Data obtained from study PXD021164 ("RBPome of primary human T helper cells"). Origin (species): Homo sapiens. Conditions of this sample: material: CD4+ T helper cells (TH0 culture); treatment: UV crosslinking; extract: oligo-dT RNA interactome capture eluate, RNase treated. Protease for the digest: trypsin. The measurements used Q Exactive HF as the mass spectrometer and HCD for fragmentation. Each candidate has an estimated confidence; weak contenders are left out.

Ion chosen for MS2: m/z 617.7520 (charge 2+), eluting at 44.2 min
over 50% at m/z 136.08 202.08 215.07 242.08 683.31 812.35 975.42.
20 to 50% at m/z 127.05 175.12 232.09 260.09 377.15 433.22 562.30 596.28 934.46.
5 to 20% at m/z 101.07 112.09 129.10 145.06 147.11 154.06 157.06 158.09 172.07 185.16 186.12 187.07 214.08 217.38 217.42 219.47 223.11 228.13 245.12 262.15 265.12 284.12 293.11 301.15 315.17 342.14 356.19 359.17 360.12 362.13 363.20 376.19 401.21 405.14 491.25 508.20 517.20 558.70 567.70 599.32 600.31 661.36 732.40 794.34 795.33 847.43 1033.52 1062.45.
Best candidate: [Carbamidomethyl]-DSYESYGNSR
Match probability: 80%
Other contenders: D[Carbamidomethyl]SYESYGNSR 10%
Peak assignments (best match):
- 175.12: y1
- 262.15: y2
- 376.19: y3
- 433.22: y4
- 596.28: y5
- 683.31: y6
- 812.35: y7
- 975.42: y8
- 1062.45: y9
- 260.09: b2
- 158.09: y1-NH3
- 245.12: y2-NH3
- 359.17: y3-NH3
- 794.34: y7-H2O
- 795.33: y7-NH3
- 242.08: b2-H2O
- 405.14: b3-H2O
- 145.06: a1
- 232.09: a2
- 172.07: int GN
- 202.08: int NS
- 265.12: int YE-CO
- 293.11: int YE
- 112.09: imm. R-NH3
- 136.08: imm. Y